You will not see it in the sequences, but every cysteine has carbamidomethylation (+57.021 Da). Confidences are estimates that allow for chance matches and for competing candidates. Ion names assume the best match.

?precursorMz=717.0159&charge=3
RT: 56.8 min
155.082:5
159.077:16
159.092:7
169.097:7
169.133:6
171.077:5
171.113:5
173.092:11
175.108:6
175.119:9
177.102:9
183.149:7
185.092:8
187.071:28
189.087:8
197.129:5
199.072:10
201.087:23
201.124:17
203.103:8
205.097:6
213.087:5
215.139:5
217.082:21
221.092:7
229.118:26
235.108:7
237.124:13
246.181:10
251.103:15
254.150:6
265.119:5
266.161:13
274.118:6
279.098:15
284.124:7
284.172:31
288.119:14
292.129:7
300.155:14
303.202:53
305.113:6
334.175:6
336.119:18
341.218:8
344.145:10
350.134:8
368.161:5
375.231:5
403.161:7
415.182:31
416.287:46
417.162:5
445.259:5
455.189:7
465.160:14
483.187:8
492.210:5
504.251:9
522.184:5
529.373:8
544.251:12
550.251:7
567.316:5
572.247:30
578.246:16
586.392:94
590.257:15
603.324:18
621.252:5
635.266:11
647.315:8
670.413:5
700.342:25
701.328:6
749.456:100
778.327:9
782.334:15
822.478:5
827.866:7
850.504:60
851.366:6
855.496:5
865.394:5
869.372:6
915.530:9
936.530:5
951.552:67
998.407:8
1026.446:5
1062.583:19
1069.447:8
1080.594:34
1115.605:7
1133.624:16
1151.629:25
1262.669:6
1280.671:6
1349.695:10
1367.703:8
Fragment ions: y2 +VK 246.181, y3 +G 303.202, y4 +I 416.287, y5 +I 529.373, y6 +G 586.392, y7 +Y 749.456, y7^2+ 375.231, y8 +T 850.504, y9 +T 951.552, y10 +E 1080.594, y11 +A 1151.629, y12 +E 1280.671, y13 +S 1367.703, b2 +AD 187.071, b3 +I 300.155, b4 +D 415.182, b5 +Y 578.246, b6 +G 635.266, b7 +F 782.334, b8 +S 869.372, b9 +E 998.407, b10 +A 1069.447, y10-18 1062.583, y11-18 1133.624, y11-18^2+ 567.316, y12-18 1262.669, y13-18 1349.695, a2 159.077, a5 550.251, int. GI 171.113, int. EA-28 173.092, int. TT-28 175.108, int. GF-28 177.102, int. TT-18 185.092, int. SE-28 189.087, int. SE-18 199.072, int. EA 201.087, int. DI-28 201.124, int. TT 203.103, int. GF 205.097, int. SE 217.082, int. YG 221.092, int. DI 229.118, int. FS 235.108, int. TY-28 237.124, int. DY-28 251.103, int. TY 265.119, int. GFS-18 274.118, int. DY 279.098, int. SEA 288.119, int. GFS 292.129, int. YGI 334.175, int. DYG 336.119, int. GIIG 341.218, int. DID 344.145, int. YGF 368.161, int. SEAE 417.162, int. YGFS 455.189, int. DYGF 483.187
Peptide call: ADIDYGFSEAETTYGIIGVK (prob. 0.99)
Monoisotopic mass: 2148.0263 Da | Error: -0.2 ppm | Explained intensity: 74% | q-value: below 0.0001 | Order not fixed by the main ion series: A1-D2, V19-K20

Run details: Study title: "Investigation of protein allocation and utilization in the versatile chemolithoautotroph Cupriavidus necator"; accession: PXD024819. The sample originates from Cupriavidus necator H16. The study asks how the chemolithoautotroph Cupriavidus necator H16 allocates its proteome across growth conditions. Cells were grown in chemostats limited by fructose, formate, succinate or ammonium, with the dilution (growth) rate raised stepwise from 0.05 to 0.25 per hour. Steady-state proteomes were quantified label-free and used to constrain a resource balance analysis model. Recorded for this sample: strain: H16 (DSM 428); genome: GCA_000009285.2; material: whole cells; setting: chemostat steady state; medium: minimal medium, ammonium limitation (fructose carbon source); dilution rate: 0.20 per hour. The enzyme used for digestion was trypsin. The peptide ions were fragmented by HCD; the mass spectrometer was Q Exactive HF.